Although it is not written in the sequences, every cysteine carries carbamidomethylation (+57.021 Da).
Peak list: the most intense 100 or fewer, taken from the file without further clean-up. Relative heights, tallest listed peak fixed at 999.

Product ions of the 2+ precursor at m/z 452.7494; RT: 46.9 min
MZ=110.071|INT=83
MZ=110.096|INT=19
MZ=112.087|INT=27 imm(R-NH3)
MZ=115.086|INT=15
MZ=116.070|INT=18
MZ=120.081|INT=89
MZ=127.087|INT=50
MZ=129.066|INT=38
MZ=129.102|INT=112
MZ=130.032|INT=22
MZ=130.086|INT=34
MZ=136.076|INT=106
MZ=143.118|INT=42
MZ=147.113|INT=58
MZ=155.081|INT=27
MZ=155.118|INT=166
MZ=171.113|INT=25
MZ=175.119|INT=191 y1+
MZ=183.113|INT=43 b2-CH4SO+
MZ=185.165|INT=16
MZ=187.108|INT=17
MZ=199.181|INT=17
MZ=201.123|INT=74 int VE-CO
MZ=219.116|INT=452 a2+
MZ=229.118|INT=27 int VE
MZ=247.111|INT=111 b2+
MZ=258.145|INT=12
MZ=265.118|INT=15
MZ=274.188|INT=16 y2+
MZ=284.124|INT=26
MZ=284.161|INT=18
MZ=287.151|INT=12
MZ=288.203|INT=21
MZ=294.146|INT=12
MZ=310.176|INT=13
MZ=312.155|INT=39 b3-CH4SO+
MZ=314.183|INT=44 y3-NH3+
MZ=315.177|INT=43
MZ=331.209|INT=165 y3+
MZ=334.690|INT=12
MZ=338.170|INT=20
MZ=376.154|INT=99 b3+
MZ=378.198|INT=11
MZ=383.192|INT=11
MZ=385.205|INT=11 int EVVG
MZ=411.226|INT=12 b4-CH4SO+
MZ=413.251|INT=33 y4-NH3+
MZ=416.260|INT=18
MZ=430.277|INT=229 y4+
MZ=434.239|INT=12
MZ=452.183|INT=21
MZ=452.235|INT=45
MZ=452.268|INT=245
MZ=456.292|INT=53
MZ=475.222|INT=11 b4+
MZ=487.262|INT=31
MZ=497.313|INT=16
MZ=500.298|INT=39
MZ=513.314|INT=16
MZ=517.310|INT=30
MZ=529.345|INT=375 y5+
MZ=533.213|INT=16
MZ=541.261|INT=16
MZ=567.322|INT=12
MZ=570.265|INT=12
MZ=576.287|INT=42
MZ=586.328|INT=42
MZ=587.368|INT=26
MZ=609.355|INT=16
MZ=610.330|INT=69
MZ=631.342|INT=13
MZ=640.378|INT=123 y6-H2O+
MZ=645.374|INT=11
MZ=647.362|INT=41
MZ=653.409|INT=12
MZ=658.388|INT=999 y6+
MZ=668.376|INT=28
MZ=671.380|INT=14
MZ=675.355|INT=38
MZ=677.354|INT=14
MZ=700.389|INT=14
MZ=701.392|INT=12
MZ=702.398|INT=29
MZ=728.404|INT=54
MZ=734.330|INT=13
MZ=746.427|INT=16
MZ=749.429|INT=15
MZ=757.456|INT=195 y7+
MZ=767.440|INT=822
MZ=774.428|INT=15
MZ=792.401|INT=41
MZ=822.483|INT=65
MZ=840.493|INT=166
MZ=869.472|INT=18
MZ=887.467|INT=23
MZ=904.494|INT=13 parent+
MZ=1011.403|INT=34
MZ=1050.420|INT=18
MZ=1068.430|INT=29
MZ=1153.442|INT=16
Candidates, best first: {"M(ox)VEVVGVR": "99%"}
PTMs: oxidation on M1; Formula: C38H69N11O12S; Precursor error: -0.6 ppm; Intensity explained: 48%; Bonds covered: 7 of 7

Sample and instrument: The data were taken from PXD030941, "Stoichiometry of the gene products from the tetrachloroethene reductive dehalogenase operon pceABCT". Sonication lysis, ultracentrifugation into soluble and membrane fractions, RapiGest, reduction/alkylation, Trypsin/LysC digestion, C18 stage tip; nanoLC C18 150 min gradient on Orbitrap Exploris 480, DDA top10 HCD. The protease here was trypsin. Spectra were acquired on Orbitrap Exploris 480.